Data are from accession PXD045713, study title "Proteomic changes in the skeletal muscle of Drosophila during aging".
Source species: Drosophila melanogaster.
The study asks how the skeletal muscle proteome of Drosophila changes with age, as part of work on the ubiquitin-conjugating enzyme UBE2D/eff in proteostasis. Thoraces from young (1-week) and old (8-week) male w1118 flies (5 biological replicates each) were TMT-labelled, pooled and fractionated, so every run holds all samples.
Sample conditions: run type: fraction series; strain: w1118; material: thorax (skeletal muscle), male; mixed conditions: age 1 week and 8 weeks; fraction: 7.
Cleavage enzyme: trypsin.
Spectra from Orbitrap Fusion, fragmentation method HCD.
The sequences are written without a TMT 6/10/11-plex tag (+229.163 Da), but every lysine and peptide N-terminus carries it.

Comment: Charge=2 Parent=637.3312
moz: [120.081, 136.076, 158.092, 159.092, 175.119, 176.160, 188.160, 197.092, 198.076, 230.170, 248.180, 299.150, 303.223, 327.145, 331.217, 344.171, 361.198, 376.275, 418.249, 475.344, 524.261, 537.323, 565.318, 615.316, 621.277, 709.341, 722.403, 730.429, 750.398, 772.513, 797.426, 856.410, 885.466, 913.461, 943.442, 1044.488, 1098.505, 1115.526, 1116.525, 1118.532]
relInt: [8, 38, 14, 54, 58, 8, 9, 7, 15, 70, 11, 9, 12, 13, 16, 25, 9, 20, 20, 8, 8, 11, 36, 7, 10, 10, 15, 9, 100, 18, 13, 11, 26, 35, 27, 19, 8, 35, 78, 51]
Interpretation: TSFANYWR
Chance of being right: 0.99
Monoisotopic mass: 1272.6454 Da; Error: +1.9 ppm; Explained intensity: 64%; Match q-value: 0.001; Protein match: RH02475p (Dmel\CG9394, Q9W2L6); Organism: Drosophila melanogaster; Measured neutral mass: 1272.648 Da; Order not shown by the fragments: A4-N5
Fragment ions:
120.081	imm F
136.076	imm Y
158.092	y(1)-NH3
159.092	imm W
175.119	y(1)
230.170	cleaved tag
303.223	a(1)
331.217	b(1)
344.171	y(2)-NH3
361.198	y(2)
418.249	b(2)
524.261	y(3)
537.323	a(3)
565.318	b(3)
621.277	y(4)-NH3
709.341	y(5)
722.403	a(5)
750.398	b(5)
856.410	y(6)
885.466	a(6)
913.461	b(6)
943.442	y(7)